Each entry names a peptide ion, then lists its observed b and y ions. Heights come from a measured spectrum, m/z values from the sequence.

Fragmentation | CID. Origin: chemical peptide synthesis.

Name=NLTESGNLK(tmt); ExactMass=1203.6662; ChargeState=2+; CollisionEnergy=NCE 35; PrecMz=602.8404
m/e	relative abundance [%]	annotation
228.13	9	b_2
329.18	5	b_3
330.72	11	y_4++
374.23	4	y_5++
376.28	100	y_1
438.75	11	y_6++
458.22	9	b_4
489.36	79	y_2
545.26	21	b_5
545.82	32	y_8++
660.42	27	y_4
716.32	27	b_7
747.46	41	y_5
829.41	18	b_8
876.50	25	y_6
977.55	25	y_7

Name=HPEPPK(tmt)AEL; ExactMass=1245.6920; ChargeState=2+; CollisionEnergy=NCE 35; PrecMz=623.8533
m/e	relative abundance [%]	annotation
231.11	1	b_4++
235.12	31	b_2
261.14	1	y_2
332.18	3	y_3
345.22	3	y_4++
364.16	13	b_3
393.75	2	y_5++
442.28	74	y_6++
461.21	2	b_4
493.78	9	b_7++
555.32	100	y_8++
558.27	39	b_5
689.44	2	y_4
786.49	2	y_5
883.55	72	y_6
915.52	3	b_6
1012.59	32	y_7
1109.64	3	y_8

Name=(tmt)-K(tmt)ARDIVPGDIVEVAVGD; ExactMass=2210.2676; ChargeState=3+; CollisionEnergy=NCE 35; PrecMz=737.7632
m/e	relative abundance [%]	annotation
290.13	2	y_3
465.30	4	b_4++
571.38	13	b_6++
705.93	15	b_9++
762.47	13	b_10++
812.00	26	b_11++
812.93	2	y_16++
876.52	72	b_12++
926.06	48	b_13++
961.58	100	b_14++
1011.11	4	b_15++
1070.54	2	y_11

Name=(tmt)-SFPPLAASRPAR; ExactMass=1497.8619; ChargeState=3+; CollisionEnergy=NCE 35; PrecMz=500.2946
m/e	relative abundance [%]	annotation
175.12	26	y_1
293.67	3	y_5++
317.20	8	b_1
329.19	8	y_6++
343.21	26	y_3
364.71	15	y_7++
421.25	5	y_8++
464.27	100	b_2
469.78	18	y_9++
518.31	33	y_10++
561.32	13	b_3
578.84	87	b_9++
586.34	13	y_5
591.84	31	y_11++
627.36	10	b_10++
657.38	8	y_6
658.38	5	b_4
662.88	64	b_11++
728.42	8	y_7
771.46	15	b_5
841.50	5	y_8
842.50	10	b_6

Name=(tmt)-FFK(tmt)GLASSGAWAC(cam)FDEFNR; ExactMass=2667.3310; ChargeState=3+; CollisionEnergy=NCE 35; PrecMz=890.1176
m/e	relative abundance [%]	annotation
289.16	1	y_2
377.24	8	b_1
436.23	13	y_3
441.29	9	b_3++
469.80	14	b_4++
494.20	2	y_7++
524.31	6	b_2
526.34	27	b_5++
529.72	1	y_8++
561.86	42	b_6++
565.27	61	y_4
605.37	33	b_7++
622.76	2	y_9++
648.89	29	b_8++
658.28	2	y_10++
677.40	70	b_9++
680.30	12	y_5
686.79	3	y_11++
712.92	88	b_10++
730.31	2	y_12++
773.82	3	y_13++
805.96	50	b_11++
809.34	3	y_14++
827.37	24	y_6
841.48	61	b_12++
865.88	4	y_15++
894.39	2	y_16++
921.49	22	b_13++
938.59	5	b_4
987.40	48	y_7
995.03	5	b_14++
1051.67	12	b_5
1052.54	100	b_15++
1058.44	61	y_8
1073.02	6	y_17++
1117.06	32	b_16++
1122.71	10	b_6
1146.56	25	y_18++
1190.60	8	b_17++
1209.74	4	b_7
1244.52	33	y_9
1247.62	22	b_18++
1296.77	4	b_8
1315.55	10	y_10
1353.79	4	b_9
1372.57	15	y_11
1424.83	10	b_10
1459.61	9	y_12
1546.64	12	y_13
1610.91	2	b_11
1617.68	9	y_14
1681.95	2	b_12
1787.78	3	y_16

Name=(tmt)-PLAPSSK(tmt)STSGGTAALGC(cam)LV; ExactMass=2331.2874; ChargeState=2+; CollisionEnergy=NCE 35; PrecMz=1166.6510
m/e	relative abundance [%]	annotation
440.31	19	b_2
511.34	34	b_3
561.31	2	y_5
632.34	2	y_6
695.43	3	b_5
707.92	2	b_10++
736.43	3	b_11++
764.94	6	b_12++
782.46	3	b_6
815.46	21	b_13++
819.44	1	y_15++
850.98	51	b_14++
862.96	2	y_16++
886.50	100	b_15++
911.48	2	y_17++
918.47	1	y_10
943.04	86	b_16++
947.00	1	y_18++
971.55	42	b_17++
1005.50	1	y_11
1051.57	71	b_18++
1108.11	64	b_19++
1139.72	10	b_7
1226.75	5	b_8
1327.80	4	b_9
1414.83	6	b_10
1471.85	4	b_11
1528.87	3	b_12
1550.84	2	y_14
1629.92	4	b_13
1637.87	2	y_15
1700.96	5	b_14
1724.91	1	y_16
1772.00	5	b_15
1821.96	23	y_17
1892.99	6	y_18
1942.10	1	b_17

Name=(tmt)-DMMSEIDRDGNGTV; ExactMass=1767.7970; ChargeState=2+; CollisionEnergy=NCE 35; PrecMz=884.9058
m/e	relative abundance [%]	annotation
345.20	28	b_1
447.22	1	y_5
476.24	13	b_2
562.25	3	y_6
581.77	1	y_11++
604.29	10	b_8++
607.28	16	b_3
647.29	2	y_12++
661.80	100	b_9++
690.31	4	b_10++
694.31	7	b_4
712.81	8	y_13++
718.35	66	y_7
747.33	26	b_11++
775.84	17	b_12++
823.35	35	b_5
826.37	86	b_13++
833.37	10	y_8
936.44	20	b_6
946.46	18	y_9
1051.46	70	b_7
1075.50	6	y_10
1162.53	16	y_11
1207.56	2	b_8
1293.57	9	y_12
1322.59	4	b_9
1379.61	2	b_10
1424.61	26	y_13

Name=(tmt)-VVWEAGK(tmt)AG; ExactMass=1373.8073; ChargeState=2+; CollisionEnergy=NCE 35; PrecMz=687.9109
m/e	relative abundance [%]	annotation
316.70	1	y_5++
329.24	56	b_1
428.31	51	b_2
474.26	3	y_7++
504.33	9	y_3
523.80	1	y_8++
561.36	30	y_4
614.39	91	b_3
632.39	66	y_5
650.39	100	b_8++
743.43	55	b_4
761.44	37	y_6
814.47	21	b_5
871.49	7	b_6
947.51	77	y_7
1046.58	76	y_8

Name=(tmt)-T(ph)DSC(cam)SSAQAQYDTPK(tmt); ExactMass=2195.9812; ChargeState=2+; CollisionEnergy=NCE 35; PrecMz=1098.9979
m/e	relative abundance [%]	annotation
376.28	44	y_1
411.18	8	b_1
473.33	68	y_2
526.21	26	b_2
574.38	100	y_3
590.31	3	y_8++
613.24	3	b_3
625.83	4	y_9++
669.35	2	y_10++
689.40	27	y_4
712.86	6	y_11++
773.27	6	b_4
792.88	2	y_12++
836.40	3	y_13++
852.47	35	y_5
860.31	3	b_5
893.91	2	y_14++
947.34	9	b_6
980.53	20	y_6
1018.38	21	b_7
1051.56	57	y_7
1146.43	20	b_8
1179.62	7	y_8
1217.47	24	b_9
1250.66	13	y_9
1337.69	13	y_10
1345.53	21	b_10
1424.72	6	y_11
1508.59	19	b_11
1584.75	2	y_12
1623.62	61	b_12
1671.78	40	y_13
1724.67	8	b_13
1786.81	11	y_14
1821.72	3	b_14

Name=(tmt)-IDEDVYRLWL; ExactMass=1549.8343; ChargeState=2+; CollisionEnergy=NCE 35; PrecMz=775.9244
m/e	relative abundance [%]	annotation
318.18	2	y_2
343.25	10	b_1
431.27	1	y_3
458.28	48	b_2
547.29	8	y_8++
560.80	49	b_7++
587.32	15	b_3
604.80	2	y_9++
617.34	18	b_8++
702.35	100	b_4
710.38	47	b_9++
750.43	9	y_5
801.42	24	b_5
849.50	90	y_6
964.48	25	b_6
1093.57	41	y_8
1120.58	2	b_7
1208.59	19	y_9
1233.67	2	b_8

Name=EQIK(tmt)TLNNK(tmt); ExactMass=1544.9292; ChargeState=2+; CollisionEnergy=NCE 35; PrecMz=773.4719
m/e	relative abundance [%]	annotation
359.23	4	y_4++
376.28	34	y_1
471.79	8	b_6++
490.32	100	y_2
528.82	6	b_7++
585.84	4	b_8++
604.36	41	y_3
644.92	1	y_7++
708.95	19	y_8++
717.45	6	y_4
728.45	2	b_4
829.50	3	b_5
942.58	16	b_6
1056.63	67	b_7
1170.67	30	b_8